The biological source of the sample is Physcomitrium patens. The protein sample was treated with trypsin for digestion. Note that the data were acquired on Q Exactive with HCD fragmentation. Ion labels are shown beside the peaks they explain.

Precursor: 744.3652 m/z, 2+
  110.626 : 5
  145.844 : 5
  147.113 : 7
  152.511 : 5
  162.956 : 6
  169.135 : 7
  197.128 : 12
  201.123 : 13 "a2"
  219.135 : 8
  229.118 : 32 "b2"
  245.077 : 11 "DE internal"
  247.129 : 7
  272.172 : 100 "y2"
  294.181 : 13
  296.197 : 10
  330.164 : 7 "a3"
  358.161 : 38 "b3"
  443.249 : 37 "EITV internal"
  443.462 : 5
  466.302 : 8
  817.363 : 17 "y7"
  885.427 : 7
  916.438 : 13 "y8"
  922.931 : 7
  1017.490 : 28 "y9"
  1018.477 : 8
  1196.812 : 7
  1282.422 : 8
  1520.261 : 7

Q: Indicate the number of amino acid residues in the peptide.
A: A total of 13 residues.

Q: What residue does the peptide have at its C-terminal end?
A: R, that is, arginine.

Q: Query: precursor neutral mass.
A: A neutral mass of 1486.716 Da follows from (m/z − 1.00728) × 2.

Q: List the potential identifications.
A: LDEITVEVDSDPR
Posterior probability: 0.99

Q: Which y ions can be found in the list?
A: y2, y7, y8 and y9.